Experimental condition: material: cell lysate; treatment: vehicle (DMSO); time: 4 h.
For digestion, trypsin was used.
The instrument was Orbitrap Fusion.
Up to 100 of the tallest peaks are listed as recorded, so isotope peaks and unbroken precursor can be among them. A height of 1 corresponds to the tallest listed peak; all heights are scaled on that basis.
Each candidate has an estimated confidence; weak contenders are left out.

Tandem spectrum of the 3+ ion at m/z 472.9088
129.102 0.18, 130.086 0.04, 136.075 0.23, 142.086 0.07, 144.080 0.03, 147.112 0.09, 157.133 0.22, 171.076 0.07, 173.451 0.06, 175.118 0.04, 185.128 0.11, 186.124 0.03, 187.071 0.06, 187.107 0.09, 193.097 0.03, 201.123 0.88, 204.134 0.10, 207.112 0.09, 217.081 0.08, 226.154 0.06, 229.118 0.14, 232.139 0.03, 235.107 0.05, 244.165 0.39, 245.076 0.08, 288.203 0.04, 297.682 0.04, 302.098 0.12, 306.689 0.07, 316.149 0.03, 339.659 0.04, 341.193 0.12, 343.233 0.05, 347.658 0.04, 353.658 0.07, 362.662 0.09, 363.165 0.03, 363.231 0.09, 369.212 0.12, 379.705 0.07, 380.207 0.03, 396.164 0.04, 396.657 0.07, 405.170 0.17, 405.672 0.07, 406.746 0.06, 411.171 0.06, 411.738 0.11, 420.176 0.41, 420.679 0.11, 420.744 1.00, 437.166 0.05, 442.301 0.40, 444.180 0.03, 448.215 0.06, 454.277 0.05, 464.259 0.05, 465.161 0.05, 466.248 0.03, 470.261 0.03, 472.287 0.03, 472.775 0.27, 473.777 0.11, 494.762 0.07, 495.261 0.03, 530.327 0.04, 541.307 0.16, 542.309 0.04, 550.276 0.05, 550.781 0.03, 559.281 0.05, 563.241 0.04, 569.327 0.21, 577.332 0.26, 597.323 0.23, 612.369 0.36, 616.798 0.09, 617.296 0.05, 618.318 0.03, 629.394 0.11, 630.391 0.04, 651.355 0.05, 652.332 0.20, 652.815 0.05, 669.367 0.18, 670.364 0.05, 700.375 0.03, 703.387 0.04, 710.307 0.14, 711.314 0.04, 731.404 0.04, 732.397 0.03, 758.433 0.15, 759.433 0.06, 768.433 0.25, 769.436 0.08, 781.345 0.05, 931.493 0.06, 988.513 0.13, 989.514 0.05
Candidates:
1. LADEGYVQSIHGK	about even, 50%
2. LADEGYVQSLHGK	about even, 50%
Precursor neutral mass: 1415.705 Da
Assignments (best match):
  147.112 y1
  204.134 y2
  341.193 y3
  454.277 y4
  541.307 y5
  669.367 y6
  768.433 y7
  931.493 y8
  466.248 y8^2
  988.513 y9
  494.762 y9^2
  559.281 y10^2
  616.798 y11^2
  185.128 b2
  129.102 y1-H2O
  130.086 y1-NH3
  186.124 y2-H2O
  187.107 y2-NH3
  651.355 y6-H2O
  652.332 y6-NH3
  550.276 y10-H2O^2
  157.133 a2
  302.098 internal DEG
  448.215 internal GYVQ
  465.161 internal DEGY
  136.075 immonium Y
  495.261 y9^2 iso1
  542.309 y5 iso1
  550.781 y10-H2O^2 iso1
  617.296 y11^2 iso1
  670.364 y6 iso1
  769.436 y7 iso1
  989.514 y9 iso1